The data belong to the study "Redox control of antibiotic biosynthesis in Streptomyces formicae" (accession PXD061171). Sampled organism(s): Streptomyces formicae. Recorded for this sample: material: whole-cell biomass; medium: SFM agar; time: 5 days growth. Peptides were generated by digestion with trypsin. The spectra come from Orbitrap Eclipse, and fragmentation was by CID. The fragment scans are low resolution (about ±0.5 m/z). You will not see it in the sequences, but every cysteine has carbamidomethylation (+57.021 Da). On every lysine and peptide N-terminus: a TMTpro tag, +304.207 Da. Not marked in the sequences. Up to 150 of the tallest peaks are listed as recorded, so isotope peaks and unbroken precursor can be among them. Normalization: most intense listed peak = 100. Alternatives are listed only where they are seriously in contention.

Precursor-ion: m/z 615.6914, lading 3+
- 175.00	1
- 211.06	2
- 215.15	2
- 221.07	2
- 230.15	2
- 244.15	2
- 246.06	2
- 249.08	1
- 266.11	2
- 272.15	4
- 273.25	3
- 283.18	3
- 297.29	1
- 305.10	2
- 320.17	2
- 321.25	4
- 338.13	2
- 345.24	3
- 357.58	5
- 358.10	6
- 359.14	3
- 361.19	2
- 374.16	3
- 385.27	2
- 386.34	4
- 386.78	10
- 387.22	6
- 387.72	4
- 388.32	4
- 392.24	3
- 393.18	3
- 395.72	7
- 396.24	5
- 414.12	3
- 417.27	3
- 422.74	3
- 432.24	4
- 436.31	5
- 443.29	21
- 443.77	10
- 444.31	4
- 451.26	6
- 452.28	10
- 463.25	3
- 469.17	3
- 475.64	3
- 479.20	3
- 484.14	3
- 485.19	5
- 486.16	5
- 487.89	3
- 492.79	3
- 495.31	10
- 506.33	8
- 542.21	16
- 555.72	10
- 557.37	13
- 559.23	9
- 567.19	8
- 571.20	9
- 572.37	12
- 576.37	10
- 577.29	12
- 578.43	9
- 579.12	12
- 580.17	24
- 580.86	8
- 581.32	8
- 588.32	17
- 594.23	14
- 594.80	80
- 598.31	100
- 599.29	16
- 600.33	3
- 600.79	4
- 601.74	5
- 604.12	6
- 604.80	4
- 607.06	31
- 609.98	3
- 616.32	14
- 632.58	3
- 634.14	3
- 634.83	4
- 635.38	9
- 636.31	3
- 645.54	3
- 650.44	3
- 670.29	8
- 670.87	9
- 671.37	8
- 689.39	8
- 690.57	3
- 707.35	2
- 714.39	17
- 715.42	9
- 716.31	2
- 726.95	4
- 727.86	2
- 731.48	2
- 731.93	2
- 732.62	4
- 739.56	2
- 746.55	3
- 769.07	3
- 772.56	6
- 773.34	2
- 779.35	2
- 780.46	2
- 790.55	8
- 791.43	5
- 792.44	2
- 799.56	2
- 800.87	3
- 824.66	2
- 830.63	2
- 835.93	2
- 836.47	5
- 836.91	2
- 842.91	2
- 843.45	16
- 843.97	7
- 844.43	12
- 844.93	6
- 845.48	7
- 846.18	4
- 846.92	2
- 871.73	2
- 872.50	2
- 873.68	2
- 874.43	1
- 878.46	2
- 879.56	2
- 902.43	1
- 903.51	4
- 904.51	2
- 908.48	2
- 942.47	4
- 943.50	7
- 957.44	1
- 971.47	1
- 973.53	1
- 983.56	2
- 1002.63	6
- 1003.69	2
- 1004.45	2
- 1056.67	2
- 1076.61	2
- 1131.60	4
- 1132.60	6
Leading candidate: SALITLVEHALM(ox)AR, 99%
Modified residues: oxidation on M12; Chemical formula: C75[13C]7H142N20[15N]2O23S; Intensity explained: 19%; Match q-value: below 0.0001; Order not shown by the fragments: M12-R14
Peak assignments:
| m/z | ion |
|---|---|
| 392.24 | b1 |
| 393.18 | y3 |
| 463.25 | b2 |
| 506.33 | y4 |
| 557.37 | b8-H2O^2 |
| 559.23 | y5-H2O |
| 576.37 | b3 |
| 577.29 | y5 |
| 579.12 | y10^2 |
| 635.38 | y11^2 or b9^2 |
| 670.87 | b10^2 |
| 671.37 | b4-H2O |
| 689.39 | b4 |
| 690.57 | b4 13C |
| 714.39 | y6 |
| 715.42 | y6 13C |
| 790.55 | b5 |
| 791.43 | b5 13C |
| 843.45 | y7 |
| 903.51 | b6 |
| 904.51 | b6 13C |
| 942.47 | y8 |
| 1002.63 | b7 |
| 1003.69 | b7 13C |
| 1131.60 | b8 |